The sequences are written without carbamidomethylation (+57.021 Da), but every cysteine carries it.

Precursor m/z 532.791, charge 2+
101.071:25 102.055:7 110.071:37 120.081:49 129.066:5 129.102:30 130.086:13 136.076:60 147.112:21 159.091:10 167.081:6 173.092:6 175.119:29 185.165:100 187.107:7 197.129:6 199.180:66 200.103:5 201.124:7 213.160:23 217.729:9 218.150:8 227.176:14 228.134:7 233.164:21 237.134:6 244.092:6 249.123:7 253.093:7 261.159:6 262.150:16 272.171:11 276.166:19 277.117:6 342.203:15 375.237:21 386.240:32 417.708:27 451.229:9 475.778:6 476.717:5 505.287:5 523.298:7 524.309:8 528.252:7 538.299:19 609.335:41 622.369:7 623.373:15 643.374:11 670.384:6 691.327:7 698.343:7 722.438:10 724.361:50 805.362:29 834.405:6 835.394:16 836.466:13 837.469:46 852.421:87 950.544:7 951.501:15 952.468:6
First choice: LVQDAYLSR
Confidence: very high
Modified residues: none | Elemental formula: C47H77N13O15 | Cleavages seen: 7 of 8 | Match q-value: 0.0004 | Protein match: Plexin-A1 (PLXNA1, Q9UIW2) | Order not fixed by the main ion series: L1-V2
What each peak is:
101.071 25 Imm-Q
102.055 7 none
110.071 37 none
120.081 49 none
129.066 5 none
129.102 30 none
130.086 13 none
136.076 60 Imm-Y
147.112 21 none
159.091 10 none
167.081 6 none
173.092 6 none
175.119 29 y1
185.165 100 a2
187.107 7 none
197.129 6 none
199.180 66 none
200.103 5 none
201.124 7 int(LS)
213.160 23 b2
217.729 9 none
218.150 8 none
227.176 14 none
228.134 7 int(VQ)
233.164 21 none
237.134 6 none
244.092 6 int(QD)
249.123 7 none
253.093 7 none
261.159 6 none
262.150 16 y2
272.171 11 none
276.166 19 none
277.117 6 none
342.203 15 none
375.237 21 y3
386.240 32 none
417.708 27 y7-H2O(2+)
451.229 9 none
475.778 6 none
476.717 5 none
505.287 5 none
523.298 7 none
524.309 8 none
528.252 7 none
538.299 19 y4
609.335 41 y5
622.369 7 none
623.373 15 none
643.374 11 none
670.384 6 none
691.327 7 none
698.343 7 none
722.438 10 none
724.361 50 y6
805.362 29 none
834.405 6 y7-H2O
835.394 16 y7-NH3
836.466 13 none
837.469 46 none
852.421 87 y7
950.544 7 none
951.501 15 none
952.468 6 none

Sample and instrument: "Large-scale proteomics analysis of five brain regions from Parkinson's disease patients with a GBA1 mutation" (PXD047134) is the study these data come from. The sample originates from Homo sapiens. Sample conditions: material: brain tissue; clinical group: idiopathic Parkinson's disease. Digestion enzyme: trypsin. Fragmentation was carried out by HCD, with Q Exactive HF as the instrument.